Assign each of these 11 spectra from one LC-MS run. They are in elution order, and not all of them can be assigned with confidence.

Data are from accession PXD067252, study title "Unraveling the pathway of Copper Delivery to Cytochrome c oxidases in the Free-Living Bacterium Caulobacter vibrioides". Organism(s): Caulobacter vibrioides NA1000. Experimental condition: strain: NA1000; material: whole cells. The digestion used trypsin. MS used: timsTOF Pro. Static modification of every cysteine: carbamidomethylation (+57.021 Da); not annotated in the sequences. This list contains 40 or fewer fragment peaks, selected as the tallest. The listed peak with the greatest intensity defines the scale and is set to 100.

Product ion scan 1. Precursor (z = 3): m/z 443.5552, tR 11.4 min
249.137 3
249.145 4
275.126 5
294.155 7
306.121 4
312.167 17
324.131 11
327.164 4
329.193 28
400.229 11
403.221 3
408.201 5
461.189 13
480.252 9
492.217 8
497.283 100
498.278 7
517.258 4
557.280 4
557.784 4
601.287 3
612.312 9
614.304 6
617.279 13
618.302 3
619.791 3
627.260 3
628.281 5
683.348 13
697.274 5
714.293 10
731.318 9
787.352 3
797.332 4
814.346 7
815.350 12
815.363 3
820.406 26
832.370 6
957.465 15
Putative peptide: TNGVHHADPAPGR (confident)
Ion assignments: y(5)++ (249.15), int. HH (275.13), int. GVH (294.16), y(3)-NH3 (312.17), int. HAD (324.13), y(3) (329.19), y(4) (400.23), int. NGVH (408.20), int. HHAD (461.19), y(5)-NH3 (480.25), b(5)-NH3 (492.22), y(5) (497.28), y(11)++ (557.28), y(11)++ isotope (557.78), y(6) (612.31), y(12)++ (614.30), y(7) (683.35), b(8)-NH3 (815.35), y(8) (820.41), b(8) (832.37), y(9) (957.47)

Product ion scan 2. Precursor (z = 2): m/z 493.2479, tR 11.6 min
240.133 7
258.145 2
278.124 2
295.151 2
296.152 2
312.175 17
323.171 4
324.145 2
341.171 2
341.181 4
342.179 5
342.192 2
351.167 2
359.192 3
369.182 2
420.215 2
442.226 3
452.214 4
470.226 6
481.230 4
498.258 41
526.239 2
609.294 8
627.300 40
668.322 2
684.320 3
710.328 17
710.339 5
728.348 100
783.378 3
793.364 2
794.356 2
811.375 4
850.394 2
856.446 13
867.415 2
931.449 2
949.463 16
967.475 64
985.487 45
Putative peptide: EKTEWHR (confident)
Ion assignments: b(2)-H2O (240.13), b(2) (258.15), y(2)-NH3 (295.15), int. WH-CO (296.15), y(2) (312.18), int. WH (324.15), b(3)-H2O (341.18), b(3) (359.19), y(6)-NH3++ (420.22), b(4)-H2O (470.23), y(3)-NH3 (481.23), y(3) (498.26), y(4)-H2O (609.29), y(4) (627.30), y(5)-H2O (710.34), y(5) (728.35), a(6) (783.38), b(6)-H2O (793.36), b(6) (811.38), y(6) (856.45), p (985.49)

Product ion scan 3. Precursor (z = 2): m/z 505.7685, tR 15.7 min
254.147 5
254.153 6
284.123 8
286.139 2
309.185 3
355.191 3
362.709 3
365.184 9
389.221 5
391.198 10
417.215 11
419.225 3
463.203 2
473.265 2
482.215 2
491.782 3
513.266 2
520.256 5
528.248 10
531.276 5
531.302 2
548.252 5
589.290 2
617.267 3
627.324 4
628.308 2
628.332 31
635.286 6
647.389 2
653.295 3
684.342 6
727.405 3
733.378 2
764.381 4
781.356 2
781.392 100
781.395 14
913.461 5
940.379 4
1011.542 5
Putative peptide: TKPGVYMSK (confident)
Ion assignments: y(3) (365.18), y(7)++ (391.20), int. PGVY (417.22), y(4) (528.25), int. PGVYM (548.25), y(5) (627.32), int. PGVYMS (635.29), y(6) (684.34), y(7) (781.39)

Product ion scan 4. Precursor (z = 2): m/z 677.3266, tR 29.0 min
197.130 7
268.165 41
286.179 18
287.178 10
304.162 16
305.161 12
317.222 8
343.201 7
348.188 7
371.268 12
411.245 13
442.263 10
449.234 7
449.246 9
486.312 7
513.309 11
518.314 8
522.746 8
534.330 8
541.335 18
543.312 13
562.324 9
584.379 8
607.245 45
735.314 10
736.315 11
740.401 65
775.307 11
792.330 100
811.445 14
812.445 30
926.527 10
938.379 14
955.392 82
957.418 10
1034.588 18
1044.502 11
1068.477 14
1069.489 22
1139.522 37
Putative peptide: ITALYGQGMDER (confident)
Ion assignments: b(2)-H2O (197.13), b(3)-H2O (268.17), b(3) (286.18), y(2) (304.16), a(5) (534.33), b(5) (562.32), y(5) (607.25), y(6) (735.31), y(7)-NH3 (775.31), y(7) (792.33), y(8)-NH3 (938.38), y(8) (955.39), y(9) (1068.48), y(10) (1139.52)

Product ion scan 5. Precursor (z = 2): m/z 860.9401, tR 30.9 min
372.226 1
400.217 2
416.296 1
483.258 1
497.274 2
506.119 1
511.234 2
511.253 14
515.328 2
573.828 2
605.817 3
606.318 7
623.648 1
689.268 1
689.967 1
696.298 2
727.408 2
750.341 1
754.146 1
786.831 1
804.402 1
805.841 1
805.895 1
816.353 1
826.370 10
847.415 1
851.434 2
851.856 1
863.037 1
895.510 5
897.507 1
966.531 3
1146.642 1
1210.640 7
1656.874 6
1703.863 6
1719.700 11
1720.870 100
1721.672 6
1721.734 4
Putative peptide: LPDGQPM(+15.99)APAPDVAVAR (fairly confident)
Ion assignments: a(5) (483.26), b(5) (511.25), y(5) (515.33), y(12)++ (605.82), y(7) (727.41), y(16)++ (804.40), b(8) (826.37), y(9) (895.51), y(10) (966.53), y(12) (1210.64), p (1720.87)

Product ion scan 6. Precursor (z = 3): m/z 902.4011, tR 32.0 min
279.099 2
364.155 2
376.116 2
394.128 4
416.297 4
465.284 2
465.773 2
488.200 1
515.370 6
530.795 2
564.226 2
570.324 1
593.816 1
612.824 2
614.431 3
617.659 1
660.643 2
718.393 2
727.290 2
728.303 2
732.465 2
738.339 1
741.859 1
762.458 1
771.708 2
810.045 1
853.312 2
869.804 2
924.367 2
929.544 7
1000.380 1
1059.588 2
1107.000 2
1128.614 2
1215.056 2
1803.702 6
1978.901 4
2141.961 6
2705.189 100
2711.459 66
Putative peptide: DYDVAYHDDSDTSYEAEDVVIKR (fairly confident)
Ion assignments: b(2) (279.10), b(3)-H2O (376.12), b(3) (394.13), y(3) (416.30), y(4) (515.37), b(5) (564.23), y(5) (614.43), b(6) (727.29), y(8) (929.54), y(19)++ (1107.00), y(17) (1978.90), y(18) (2141.96), p (2705.19)

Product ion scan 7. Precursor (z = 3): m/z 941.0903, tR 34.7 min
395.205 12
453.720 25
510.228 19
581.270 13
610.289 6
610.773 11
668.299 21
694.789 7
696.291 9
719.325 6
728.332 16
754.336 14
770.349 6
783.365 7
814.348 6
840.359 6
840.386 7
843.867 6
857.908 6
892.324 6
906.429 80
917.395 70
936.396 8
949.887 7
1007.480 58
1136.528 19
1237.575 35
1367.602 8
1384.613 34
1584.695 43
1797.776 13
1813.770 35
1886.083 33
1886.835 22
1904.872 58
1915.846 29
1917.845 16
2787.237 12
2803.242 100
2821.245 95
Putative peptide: MWVHEAYPQNQAETETPLDADYGR (confident)
Ion assignments: y(3) (395.21), y(8)++ (453.72), y(4) (510.23), y(5) (581.27), y(11)-H2O++ (610.29), y(11)-NH3++ (610.77), int. PQNQAE (668.30), y(6) (696.29), y(13)++ (719.33), b(12)++ (728.33), b(6) (754.34), y(14)++ (783.37), y(15)++ (840.39), y(8) (906.43), b(7) (917.40), y(9) (1007.48), y(10) (1136.53), y(11) (1237.58), b(11)-NH3 (1367.60), b(11) (1384.61), b(13) (1584.70), b(15)-NH3 (1797.78), y(17)-H2O (1886.84), y(17) (1904.87), b(16) (1915.85), p (2821.25)

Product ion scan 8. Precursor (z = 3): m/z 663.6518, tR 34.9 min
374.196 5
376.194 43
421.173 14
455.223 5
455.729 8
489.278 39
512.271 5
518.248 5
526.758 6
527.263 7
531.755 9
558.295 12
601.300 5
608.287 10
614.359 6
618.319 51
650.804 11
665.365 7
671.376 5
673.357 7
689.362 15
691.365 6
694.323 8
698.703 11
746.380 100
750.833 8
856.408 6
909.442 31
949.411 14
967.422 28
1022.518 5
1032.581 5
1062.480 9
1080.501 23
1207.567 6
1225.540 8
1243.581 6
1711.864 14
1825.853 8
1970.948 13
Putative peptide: YDMGKVDGTLYGAELGGSR (confident)
Ion assignments: y(4) (376.19), int. YGAE (421.17), y(9)++ (455.22), y(5) (489.28), b(10)-H2O++ (531.76), y(6)-NH3 (601.30), y(6) (618.32), b(12)++ (650.80), y(7) (689.36), b(6) (694.32), y(8) (746.38), b(14)++ (750.83), y(9) (909.44), b(9)-H2O (949.41), b(9) (967.42), y(10) (1022.52), b(10)-H2O (1062.48), b(10) (1080.50), b(11)-H2O (1225.54), b(11) (1243.58), y(18) (1825.85)

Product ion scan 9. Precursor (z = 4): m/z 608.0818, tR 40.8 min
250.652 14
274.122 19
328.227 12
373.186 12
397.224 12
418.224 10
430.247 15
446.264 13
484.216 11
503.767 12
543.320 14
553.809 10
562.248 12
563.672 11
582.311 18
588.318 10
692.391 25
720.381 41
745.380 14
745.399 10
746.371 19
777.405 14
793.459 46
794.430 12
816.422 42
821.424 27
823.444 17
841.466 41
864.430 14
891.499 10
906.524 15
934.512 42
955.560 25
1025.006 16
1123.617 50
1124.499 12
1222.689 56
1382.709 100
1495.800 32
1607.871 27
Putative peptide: FRVPYGTLLCVSDKPLHGEIK (fairly confident)
Ion assignments: b(4)++ (250.65), int. LC (274.12), y(4) (446.26), a(6) (692.39), b(6) (720.38), b(13)-NH3++ (746.37), y(7) (793.46), b(7) (821.42), a(8) (906.52), b(8) (934.51), y(10) (1123.62), y(11) (1222.69), y(12) (1382.71), y(13) (1495.80)

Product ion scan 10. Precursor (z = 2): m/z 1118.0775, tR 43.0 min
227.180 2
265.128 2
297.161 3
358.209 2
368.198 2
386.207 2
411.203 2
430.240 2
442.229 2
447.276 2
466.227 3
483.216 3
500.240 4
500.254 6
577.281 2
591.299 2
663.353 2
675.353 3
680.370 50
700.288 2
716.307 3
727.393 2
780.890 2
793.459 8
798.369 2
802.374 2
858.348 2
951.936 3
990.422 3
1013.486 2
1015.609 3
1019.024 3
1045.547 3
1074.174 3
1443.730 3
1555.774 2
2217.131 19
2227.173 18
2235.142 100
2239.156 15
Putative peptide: AATAADLINENATWLPPDPVR (tentative)
Ion assignments: b(4)-H2O (297.16), a(5) (358.21), b(5)-H2O (368.20), b(5) (386.21), b(6)-H2O (483.22), y(6)-NH3 (663.35), y(6) (680.37), b(8) (727.39), y(7) (793.46), b(15) (1555.77), p (2235.14)

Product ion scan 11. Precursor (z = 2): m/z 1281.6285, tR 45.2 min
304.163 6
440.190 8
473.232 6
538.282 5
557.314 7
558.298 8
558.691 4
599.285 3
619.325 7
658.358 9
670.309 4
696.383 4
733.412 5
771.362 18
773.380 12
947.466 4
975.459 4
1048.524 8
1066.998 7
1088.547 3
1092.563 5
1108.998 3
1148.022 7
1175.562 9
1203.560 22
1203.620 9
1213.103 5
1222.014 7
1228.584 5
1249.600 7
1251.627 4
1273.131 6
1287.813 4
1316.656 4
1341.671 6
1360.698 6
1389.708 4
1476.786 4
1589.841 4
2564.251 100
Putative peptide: AAADAAQATGFLSALPEGFDTPVGER (fairly confident)
Ion assignments: y(2) (304.16), y(5) (557.31), b(7) (599.29), y(6) (658.36), b(8) (670.31), b(9) (771.36), y(7) (773.38), a(11) (947.47), b(11) (975.46), b(12) (1088.55), b(13) (1175.56), y(11) (1203.56), b(14)-H2O (1228.58), p-NH3++ (1273.13), y(12) (1316.66), b(15)-H2O (1341.67)